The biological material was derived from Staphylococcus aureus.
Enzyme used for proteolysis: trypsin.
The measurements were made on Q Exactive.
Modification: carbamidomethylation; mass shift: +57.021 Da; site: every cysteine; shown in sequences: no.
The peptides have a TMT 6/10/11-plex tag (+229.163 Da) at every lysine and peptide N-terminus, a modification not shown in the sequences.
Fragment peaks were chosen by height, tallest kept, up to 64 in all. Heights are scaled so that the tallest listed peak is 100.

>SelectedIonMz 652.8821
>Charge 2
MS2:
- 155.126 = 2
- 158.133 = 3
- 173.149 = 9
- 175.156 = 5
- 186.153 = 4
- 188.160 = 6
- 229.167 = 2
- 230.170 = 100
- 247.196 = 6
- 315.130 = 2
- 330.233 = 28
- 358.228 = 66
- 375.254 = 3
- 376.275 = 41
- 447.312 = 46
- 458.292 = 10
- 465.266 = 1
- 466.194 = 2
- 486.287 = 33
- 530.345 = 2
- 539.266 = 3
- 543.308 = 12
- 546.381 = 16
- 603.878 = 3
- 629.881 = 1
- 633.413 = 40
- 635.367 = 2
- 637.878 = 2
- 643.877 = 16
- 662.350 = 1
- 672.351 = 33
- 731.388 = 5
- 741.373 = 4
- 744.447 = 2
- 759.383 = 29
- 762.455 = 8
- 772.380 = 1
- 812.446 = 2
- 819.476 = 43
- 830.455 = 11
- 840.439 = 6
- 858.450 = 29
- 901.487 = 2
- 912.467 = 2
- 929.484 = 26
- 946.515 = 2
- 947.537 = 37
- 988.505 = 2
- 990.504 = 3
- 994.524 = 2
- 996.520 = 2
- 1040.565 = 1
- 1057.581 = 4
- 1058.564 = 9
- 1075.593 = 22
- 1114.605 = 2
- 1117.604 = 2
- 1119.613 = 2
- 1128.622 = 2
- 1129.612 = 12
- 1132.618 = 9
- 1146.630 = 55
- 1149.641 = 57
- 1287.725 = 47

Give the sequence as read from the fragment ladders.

The precursor appears at m/z 652.8821 with charge 2+; its neutral mass is 1303.750 Da.

y series, C-terminal end first, starting from the mass of water plus a proton (19.018):
y1 376.275: +357.257 = K(+229.16)
y2 447.312: +71.037 = A
y3 546.381: +99.069 = V
y4 633.413: +87.032 = S
y5 762.455: +129.042 = E
y6 819.476: +57.021 = G
y7 947.537: +128.061 = Q
From the end of the y ladder to the whole peptide (MH+): 357.22 = Q with the terminal +229.16

In the b series, reading runs from the N-terminus and begins at a proton (1.007):
b1 358.228: +357.221 = Q with the terminal +229.16
b2 486.287: +128.059 = Q
b3 543.308: +57.021 = G
b4 672.351: +129.043 = E
b5 759.383: +87.032 = S
b6 858.450: +99.067 = V
b7 929.484: +71.034 = A
Last b ion to MH+ minus water: 357.26 = K(+229.16)

The spectrum is assigned to QQGESVAK, calculated mass 1303.750 Da.

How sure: almost certain
Fragment assignments:
| m/z | ion |
|---|---|
| 376.275 | y1 |
| 447.312 | y2 |
| 546.381 | y3 |
| 633.413 | y4 |
| 762.455 | y5 |
| 819.476 | y6 |
| 947.537 | y7 |
| 358.228 | b1 |
| 486.287 | b2 |
| 543.308 | b3 |
| 672.351 | b4 |
| 759.383 | b5 |
| 858.450 | b6 |
| 929.484 | b7 |
| 744.447 | y5-18 |
| 465.266 | y7-18^2+ |
| 741.373 | b5-18 |
| 840.439 | b6-18 |
| 912.467 | b7-17 |
| 330.233 | a1 |
| 458.292 | a2 |
| 731.388 | a5 |
| 830.455 | a6 |
| 901.487 | a7 |
| 643.877 | prec-18^2+ |
| 315.130 | QGE internal |
| 230.170 | intact tag |